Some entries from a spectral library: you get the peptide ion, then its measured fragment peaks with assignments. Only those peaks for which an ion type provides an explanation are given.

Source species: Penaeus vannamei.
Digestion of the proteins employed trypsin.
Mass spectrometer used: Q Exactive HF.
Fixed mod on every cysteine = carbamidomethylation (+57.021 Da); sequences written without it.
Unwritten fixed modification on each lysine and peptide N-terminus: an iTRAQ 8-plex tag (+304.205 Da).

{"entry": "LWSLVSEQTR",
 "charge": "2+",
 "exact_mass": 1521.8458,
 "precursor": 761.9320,
 "ions": [[101.0715, 5, "Q immonium"], [102.0556, 7, "E immonium"], [158.0935, 5, "y1-NH3"], [159.0916, 8, "W immonium"], [175.1191, 34, "y1"], [201.1242, 5, "internal SL"], [259.1397, 4, "y2-NH3"], [276.1668, 4, "y2"], [387.2007, 6, "y3-NH3"], [390.2991, 20, "a1"], [404.2246, 16, "y3"], [418.2940, 100, "b1"], [576.3809, 7, "a2"], [604.3757, 12, "b2"], [620.2982, 17, "y5"], [673.3957, 4, "b3-H2O"], [691.4054, 11, "b3"], [719.3686, 15, "y6"], [752.9296, 6, "prec-H2O++"], [753.4221, 4, "prec-NH3++"], [804.4915, 9, "b4"], [832.4537, 12, "y7"], [919.4848, 42, "y8"], [1088.5428, 6, "y9-NH3"], [1105.5645, 78, "y9"]]}
How sure: 99%